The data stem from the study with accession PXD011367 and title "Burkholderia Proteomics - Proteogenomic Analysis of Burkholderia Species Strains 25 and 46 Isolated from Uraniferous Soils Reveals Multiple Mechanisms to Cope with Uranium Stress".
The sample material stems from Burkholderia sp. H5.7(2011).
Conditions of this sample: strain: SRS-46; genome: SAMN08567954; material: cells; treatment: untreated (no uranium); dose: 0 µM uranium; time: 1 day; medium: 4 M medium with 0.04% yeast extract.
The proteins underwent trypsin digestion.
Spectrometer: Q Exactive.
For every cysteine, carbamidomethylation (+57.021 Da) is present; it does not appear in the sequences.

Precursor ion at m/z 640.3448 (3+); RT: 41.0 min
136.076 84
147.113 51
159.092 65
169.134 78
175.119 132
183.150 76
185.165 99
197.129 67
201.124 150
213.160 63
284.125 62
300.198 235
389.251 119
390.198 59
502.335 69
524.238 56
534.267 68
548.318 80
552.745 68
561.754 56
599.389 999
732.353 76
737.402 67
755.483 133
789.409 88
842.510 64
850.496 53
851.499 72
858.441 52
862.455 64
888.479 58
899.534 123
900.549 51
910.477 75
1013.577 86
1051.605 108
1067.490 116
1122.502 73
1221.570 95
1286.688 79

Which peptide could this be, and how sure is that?
1. VPADLHSWNGSGVPITLR 99%

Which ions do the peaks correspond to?
y1+ at 175.12 | y3+ at 389.25 | y4+ at 502.34 | y5+ at 599.39 | y5++ at 300.20 | y7+ at 755.48 | y8+ at 842.51 | y9+ at 899.53 | y10+ at 1013.58 | y12+ at 1286.69 | y17++ at 910.48 | b2+ at 197.13 | b12+ at 1221.57 | a2+ at 169.13 | PAD internal at 284.13 | PADLH internal at 534.27 | Imm-W at 159.09

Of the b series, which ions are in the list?
b2 and b12.

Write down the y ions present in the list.
y1, y3, y4, y5, y7, y8, y9, y10, y12 and y17.